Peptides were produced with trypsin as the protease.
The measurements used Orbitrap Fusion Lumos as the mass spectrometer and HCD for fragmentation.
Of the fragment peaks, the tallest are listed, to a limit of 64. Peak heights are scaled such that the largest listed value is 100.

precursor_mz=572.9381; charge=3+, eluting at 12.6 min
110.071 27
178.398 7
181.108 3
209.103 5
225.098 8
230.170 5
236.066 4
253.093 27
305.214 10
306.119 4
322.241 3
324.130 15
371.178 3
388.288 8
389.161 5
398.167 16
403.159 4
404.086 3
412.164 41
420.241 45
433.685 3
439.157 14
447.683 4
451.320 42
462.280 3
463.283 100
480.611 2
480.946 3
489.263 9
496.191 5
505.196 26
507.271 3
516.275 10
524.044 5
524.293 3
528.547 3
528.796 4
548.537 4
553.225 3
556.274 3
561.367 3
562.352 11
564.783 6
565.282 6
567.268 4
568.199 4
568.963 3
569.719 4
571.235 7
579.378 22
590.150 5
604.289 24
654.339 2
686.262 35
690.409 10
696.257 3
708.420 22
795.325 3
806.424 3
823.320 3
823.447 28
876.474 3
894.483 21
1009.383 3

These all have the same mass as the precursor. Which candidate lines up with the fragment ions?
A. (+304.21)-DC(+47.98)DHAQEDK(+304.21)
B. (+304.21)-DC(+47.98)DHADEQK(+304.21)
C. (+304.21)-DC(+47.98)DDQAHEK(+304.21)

B ((+304.21)-DC(+47.98)DHADEQK(+304.21)). Totals of matched b and y ions: 10 for A, 15 for B and 5 for C.

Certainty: probable, 90%
Fragment ions:
mz,ion
110.071,imm H
181.108,int HA-CO
209.103,int HA
225.098,int DH-CO
253.093,int DH
305.214,whole tag
324.130,int DHA
403.159,b4-H2O++
404.086,int C(+47.98)DH
412.164,b4++
420.241,b1
439.157,int DHAD
447.683,b5++
451.320,y1
496.191,b6-H2O++
505.196,b6++
507.271,y6-H2O++
516.275,y6++
553.225,b2-H2O
561.367,y2-H2O
562.352,y2-NH3
564.783,y7-H2O++
565.282,y7-H2O++ M+1
569.719,b7++
571.235,b2
579.378,y2
686.262,b3
690.409,y3-H2O
708.420,y3
795.325,a4
806.424,y4-NH3
823.320,b4
823.447,y4
876.474,y5-H2O
894.483,y5
1009.383,b6